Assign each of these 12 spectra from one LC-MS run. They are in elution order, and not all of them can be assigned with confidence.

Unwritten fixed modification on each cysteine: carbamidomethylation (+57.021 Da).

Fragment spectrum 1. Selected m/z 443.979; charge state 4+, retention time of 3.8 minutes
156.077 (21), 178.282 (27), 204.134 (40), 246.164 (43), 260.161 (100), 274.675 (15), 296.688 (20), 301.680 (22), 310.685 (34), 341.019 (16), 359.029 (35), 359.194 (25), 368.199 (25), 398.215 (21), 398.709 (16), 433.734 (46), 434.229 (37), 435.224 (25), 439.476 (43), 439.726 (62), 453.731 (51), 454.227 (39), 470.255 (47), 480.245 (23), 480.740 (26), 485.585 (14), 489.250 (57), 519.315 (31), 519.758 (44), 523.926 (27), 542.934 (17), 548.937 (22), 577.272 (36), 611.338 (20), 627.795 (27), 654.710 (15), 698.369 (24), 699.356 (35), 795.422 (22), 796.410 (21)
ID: RKPHTN[Deamidated]GDAPSHRNGK (prob. 98%)
Matched intensity: 57% | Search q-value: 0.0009 | Protein match: TBC1 domain family member 15 (TBC1D15, Q8TC07)
Marked peaks: b4^2+ (260.16), prec-NH3^4+ (439.73), y8^2+ (433.73), y10^2+ (519.76), prec-H2O^4+ (439.48), y2 (204.13), b8^2+ (454.23), y11^2+ (577.27), b5^2+ (310.69), b4 (519.32), y12^2+ (627.80), b14^3+ (523.93), b9-H2O^2+ (480.74), b6^2+ (368.20), b6-H2O^2+ (359.19), y6 (698.37), b5-H2O^2+ (301.68), y7 (795.42), y7^2+ (398.22), y5 (611.34), b15^3+ (542.93)

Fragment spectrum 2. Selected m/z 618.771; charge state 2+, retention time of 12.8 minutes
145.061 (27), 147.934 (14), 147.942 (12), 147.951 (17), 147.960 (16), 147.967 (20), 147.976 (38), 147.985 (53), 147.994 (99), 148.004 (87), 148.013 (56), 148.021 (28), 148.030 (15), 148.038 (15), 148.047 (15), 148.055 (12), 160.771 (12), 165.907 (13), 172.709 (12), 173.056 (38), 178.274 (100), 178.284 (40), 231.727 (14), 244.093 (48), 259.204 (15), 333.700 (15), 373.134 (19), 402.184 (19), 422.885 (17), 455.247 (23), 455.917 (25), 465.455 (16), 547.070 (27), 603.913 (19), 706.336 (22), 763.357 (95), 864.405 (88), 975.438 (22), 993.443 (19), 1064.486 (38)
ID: [Carbamyl]-EAETGAENASSK (prob. 40%)
Marked peaks: y8 (763.36), y9 (864.41), b2 (244.09), b1 (173.06), y11 (1064.49), a1 (145.06), y10-H2O (975.44), y7 (706.34), y10 (993.44), b3 (373.13)

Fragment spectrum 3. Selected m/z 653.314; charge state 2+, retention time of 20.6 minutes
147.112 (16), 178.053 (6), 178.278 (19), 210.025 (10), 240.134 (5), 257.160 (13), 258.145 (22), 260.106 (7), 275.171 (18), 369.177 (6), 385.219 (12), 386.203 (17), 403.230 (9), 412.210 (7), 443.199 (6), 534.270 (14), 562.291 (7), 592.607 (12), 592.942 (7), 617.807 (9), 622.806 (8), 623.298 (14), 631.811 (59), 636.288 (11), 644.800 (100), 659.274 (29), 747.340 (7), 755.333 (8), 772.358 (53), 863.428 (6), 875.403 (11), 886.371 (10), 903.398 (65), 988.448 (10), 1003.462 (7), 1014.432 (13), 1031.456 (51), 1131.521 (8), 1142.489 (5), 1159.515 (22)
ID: [Carbamyl]-QRDSEIMQQK (prob. 80%)
Marked peaks: prec-NH3^2+ (644.80), b7 (903.40), b6 (772.36), b8 (1031.46), b5 (659.27), b9 (1159.52), y2-NH3 (258.15), y2 (275.17), y3-NH3 (386.20), y1 (147.11), y4 (534.27), b8-NH3 (1014.43), y2-H2O (257.16), y3-H2O (385.22), a7 (875.40), b7-NH3 (886.37), y3 (403.23), a9 (1131.52), b6-NH3 (755.33), a8 (1003.46), int MQ (260.11), y7 (863.43), b3 (443.20), b9-NH3 (1142.49)

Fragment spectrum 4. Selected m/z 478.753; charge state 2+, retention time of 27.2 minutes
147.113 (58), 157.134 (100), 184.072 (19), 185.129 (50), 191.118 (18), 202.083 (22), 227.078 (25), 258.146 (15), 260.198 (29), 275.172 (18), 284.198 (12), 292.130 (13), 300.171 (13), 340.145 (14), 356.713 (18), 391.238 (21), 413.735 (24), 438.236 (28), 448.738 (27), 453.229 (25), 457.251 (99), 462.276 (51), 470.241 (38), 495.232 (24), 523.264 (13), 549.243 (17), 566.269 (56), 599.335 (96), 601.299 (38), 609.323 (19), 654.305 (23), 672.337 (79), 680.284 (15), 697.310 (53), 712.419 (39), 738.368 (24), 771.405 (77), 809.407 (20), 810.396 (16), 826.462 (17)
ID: [Carbamyl]-SNLHAMIK (prob. 85%)
Matched intensity: 48% | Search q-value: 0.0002
Marked peaks: y5 (599.34), y1 (147.11), b5 (566.27), b6 (697.31), y4 (462.28), y6 (712.42), prec-NH3^2+ (470.24), y2 (260.20), int LHAM (453.23), b2-H2O (227.08), b4 (495.23), y7^2+ (413.74), y3 (391.24), y6^2+ (356.71), b5-NH3 (549.24), y7 (826.46), b7 (810.40), b6-NH3 (680.28), int HAM (340.15), y5^2+ (300.17)

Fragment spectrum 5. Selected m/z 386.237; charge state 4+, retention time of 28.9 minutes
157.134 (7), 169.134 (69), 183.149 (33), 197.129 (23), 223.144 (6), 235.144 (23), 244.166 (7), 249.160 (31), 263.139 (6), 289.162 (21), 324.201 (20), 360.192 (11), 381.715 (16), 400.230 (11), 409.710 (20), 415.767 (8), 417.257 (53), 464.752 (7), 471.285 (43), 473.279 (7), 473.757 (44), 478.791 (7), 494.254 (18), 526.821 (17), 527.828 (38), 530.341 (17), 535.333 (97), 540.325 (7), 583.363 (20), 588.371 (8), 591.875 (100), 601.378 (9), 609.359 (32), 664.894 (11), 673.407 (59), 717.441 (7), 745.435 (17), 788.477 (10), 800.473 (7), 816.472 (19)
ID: none found

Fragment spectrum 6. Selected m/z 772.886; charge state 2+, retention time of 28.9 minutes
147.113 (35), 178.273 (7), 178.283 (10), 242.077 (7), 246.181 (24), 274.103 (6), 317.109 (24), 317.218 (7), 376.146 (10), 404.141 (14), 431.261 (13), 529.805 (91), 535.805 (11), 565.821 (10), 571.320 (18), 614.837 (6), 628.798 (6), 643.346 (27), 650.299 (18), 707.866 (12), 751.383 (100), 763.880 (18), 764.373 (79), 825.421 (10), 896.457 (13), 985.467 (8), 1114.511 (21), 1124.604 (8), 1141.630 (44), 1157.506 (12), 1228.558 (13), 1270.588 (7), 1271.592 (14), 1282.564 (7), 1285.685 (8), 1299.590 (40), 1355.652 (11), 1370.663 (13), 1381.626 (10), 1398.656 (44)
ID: [Carbamyl]-SEGSPSQRLENAVK (prob. 90%)
Matched intensity: 66% | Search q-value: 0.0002 | Protein match: Mitogen-activated protein kinase kinase kinase kinase 4 (MAP4K4, O95819)
Marked peaks: prec-NH3^2+ (764.37), y10 (1141.63), b13 (1398.66), b12 (1299.59), y1 (147.11), y12^2+ (643.35), y2 (246.18), b3 (317.11), b10 (1114.51), y10^2+ (571.32), b12^2+ (650.30), prec-H2O^2+ (763.88), a12 (1271.59), b4 (404.14), y4 (431.26), a13 (1370.66), b11 (1228.56), y13^2+ (707.87), b13-NH3 (1381.63), a4 (376.15), y12 (1285.69), b9 (985.47), y10-NH3 (1124.60), b2-H2O (242.08), y3 (317.22), b12-NH3 (1282.56), int EGS (274.10), y11^2+ (614.84)

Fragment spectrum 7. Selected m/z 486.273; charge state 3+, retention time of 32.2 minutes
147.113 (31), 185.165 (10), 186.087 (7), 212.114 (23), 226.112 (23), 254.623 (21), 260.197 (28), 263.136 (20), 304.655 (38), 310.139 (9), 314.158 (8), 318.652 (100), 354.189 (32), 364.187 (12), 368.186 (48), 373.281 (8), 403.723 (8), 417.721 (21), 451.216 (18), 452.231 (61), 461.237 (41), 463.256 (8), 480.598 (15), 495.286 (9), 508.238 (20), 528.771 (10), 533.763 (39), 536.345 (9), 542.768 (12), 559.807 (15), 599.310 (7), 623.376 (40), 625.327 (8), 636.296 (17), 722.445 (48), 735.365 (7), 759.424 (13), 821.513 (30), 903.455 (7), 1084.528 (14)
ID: [Carbamyl]-RNHGQVVSYLLK (prob. 80%)
Marked peaks: b5^2+ (318.65), b8-H2O^2+ (452.23), y6 (722.45), b6^2+ (368.19), b8^2+ (461.24), y5 (623.38), b9-H2O^2+ (533.76), y1 (147.11), y7 (821.51), y2 (260.20), b3^2+ (226.11), b7^2+ (417.72), b4^2+ (254.62), b4 (508.24), b3 (451.22), b5 (636.30), prec-NH3^3+ (480.60), b9 (1084.53), b9^2+ (542.77), int SYL (364.19), y9-NH3^2+ (495.29), y4 (536.35), b5-NH3^2+ (310.14), int VSYL (463.26), y3 (373.28), b2 (314.16), b6 (735.37), b8-H2O (903.46), int GQ (186.09), b10^2+ (599.31)

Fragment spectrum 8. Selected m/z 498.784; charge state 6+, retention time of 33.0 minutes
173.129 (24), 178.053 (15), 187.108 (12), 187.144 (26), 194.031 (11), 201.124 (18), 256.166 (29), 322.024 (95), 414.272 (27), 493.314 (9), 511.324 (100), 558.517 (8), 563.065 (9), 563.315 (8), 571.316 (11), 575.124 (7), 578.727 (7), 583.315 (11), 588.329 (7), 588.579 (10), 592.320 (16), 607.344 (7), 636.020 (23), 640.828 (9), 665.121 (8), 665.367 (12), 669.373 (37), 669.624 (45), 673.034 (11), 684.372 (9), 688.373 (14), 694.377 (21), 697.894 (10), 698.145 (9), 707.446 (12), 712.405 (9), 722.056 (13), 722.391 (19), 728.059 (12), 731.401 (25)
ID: VTLTR[Dimethyl]GGLQQPPHLPAGPHAHSPVPPGIK (prob. 30%)
Marked peaks: y5 (511.32), y5^2+ (256.17), y4 (414.27), y15^2+ (731.40), a2 (173.13), y19^3+ (636.02), y15-H2O^2+ (722.39), b2 (201.12), y7 (707.45), y17^3+ (571.32)

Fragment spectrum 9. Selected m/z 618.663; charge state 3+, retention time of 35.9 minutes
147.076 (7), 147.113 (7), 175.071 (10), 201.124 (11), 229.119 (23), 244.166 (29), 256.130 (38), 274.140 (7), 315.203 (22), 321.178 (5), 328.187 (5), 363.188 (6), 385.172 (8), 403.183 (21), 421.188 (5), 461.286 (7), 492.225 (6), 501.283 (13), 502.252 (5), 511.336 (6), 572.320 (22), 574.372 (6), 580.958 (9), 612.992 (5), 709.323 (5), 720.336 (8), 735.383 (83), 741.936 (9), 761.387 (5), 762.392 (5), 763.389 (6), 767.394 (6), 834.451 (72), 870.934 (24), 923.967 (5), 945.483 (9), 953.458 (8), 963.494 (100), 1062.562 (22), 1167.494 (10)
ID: KTVDVSDMGPSHIINIK (prob. 30%)
Marked peaks: y4^2+ (244.17), y1 (147.11), y8^2+ (461.29), y14^2+ (763.39), prec-NH3^3+ (612.99)

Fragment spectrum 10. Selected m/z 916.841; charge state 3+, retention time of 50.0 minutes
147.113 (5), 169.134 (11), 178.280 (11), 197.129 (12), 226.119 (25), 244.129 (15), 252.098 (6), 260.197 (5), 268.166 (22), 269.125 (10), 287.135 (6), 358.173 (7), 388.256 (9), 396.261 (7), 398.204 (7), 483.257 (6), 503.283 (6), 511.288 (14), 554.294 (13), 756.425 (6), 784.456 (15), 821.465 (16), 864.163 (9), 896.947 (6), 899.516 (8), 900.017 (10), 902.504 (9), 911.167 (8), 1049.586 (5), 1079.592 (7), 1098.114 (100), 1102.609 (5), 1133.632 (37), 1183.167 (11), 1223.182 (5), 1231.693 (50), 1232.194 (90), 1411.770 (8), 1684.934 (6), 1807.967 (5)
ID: [Carbamyl]-DKPVAPSNVLSMAQLRTLPLADQIK (prob. 85%)
Matched intensity: 83% | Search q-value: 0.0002
Marked peaks: y20^2+ (1098.11), y23^2+ isotope (1232.19), y23^2+ (1231.69), y21^2+ (1133.63), int PVA (268.17), y23^3+ (821.47), y7 (784.46), int PSNVL (511.29), b5 (554.29), int PV (197.13), int PV-CO (169.13), y22^2+ (1183.17), b2-H2O (269.13), y16^2+ isotope (900.02), y24^3+ (864.16), y3 (388.26), prec-NH3^3+ (911.17), y16^2+ (899.52), b20-NH3^2+ (1079.59), int PSNV (398.20), int KPVA (396.26), y15 (1684.93), b4 (483.26), b2 (287.14), y4 (503.28), y23-NH3^2+ (1223.18), y1 (147.11), y2 (260.20), y19^2+ (1049.59)

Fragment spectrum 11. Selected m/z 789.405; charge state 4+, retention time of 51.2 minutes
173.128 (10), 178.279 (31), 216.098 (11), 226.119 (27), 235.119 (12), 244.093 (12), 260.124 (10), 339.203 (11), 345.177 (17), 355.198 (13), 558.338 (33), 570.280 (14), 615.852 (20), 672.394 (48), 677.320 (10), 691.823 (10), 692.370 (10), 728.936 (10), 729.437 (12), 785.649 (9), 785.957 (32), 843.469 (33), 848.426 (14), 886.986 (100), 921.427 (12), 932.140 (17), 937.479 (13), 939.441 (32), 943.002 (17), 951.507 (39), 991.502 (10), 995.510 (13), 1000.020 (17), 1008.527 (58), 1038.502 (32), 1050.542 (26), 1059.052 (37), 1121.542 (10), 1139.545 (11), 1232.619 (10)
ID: [Carbamyl]-SLTPHISCVTNESDNLLDFLPDRLRAK (prob. 90%)
Matched intensity: 82% | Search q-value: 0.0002 | Protein match: DNA annealing helicase and endonuclease ZRANB3 (ZRANB3, Q5FWF4)
Marked peaks: y15^2+ (886.99), y17^2+ (1008.53), y11^2+ (672.39), y16^2+ (951.51), y18^2+ (1059.05), y9^2+ (558.34), y14^2+ (843.47), b8 (939.44), b9 (1038.50), y13^2+ (785.96), b2-H2O (226.12), y18-NH3^2+ (1050.54), y10^2+ (615.85), y17-NH3^2+ (1000.02), y16-NH3^2+ (943.00), b3 (345.18), b10^2+ (570.28), y24^3+ (937.48), int NE (244.09), b8-H2O (921.43), y12^2+ isotope (729.44), int PH (235.12), b10 (1139.55), int TN (216.10), b12^2+ (691.82), y12^2+ (728.94), b10-H2O (1121.54), b6 (692.37)

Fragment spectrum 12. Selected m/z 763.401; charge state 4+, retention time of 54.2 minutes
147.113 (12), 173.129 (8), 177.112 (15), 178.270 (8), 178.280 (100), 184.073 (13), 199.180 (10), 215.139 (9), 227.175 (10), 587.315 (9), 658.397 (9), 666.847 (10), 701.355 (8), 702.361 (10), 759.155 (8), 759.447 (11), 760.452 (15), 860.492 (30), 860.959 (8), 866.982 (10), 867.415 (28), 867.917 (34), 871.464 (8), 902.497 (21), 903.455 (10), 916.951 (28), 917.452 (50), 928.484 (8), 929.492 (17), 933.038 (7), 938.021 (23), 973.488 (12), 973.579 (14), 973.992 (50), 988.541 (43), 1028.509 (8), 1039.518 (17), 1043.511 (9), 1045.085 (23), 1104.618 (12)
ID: RIGYLAASQSFHEGTDVIMLTTNQIRK via the M+1 peak (prob. 70%); alternatively RIGYLAASQ[Deamidated]SFHEGTDVIMLTTNQIRK (prob. 10%)
The 1 Da shift has two readings: isotope or deamidation.
Protein match: AP-3 complex subunit delta-1 (AP3D1, O14617)
Marked peaks (first sequence): b17^2+ isotope (917.45), b18^2+ isotope (973.99), b16^2+ isotope (867.92), y7 (860.49), b17^2+ (916.95), b16^2+ (867.42), y6 isotope (760.45), y8 (973.58), y1 (147.11), y9 (1104.62), b18^2+ (973.49), y6 (759.45), y5 (658.40), y16^2+ (928.48)

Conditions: Species listed for the study: Homo sapiens and Mus musculus. The sample: genotype: JMJD5 wild type. Digestion protease: trypsin. The fragmentation method was HCD, and the measurements were made on Orbitrap Fusion Lumos.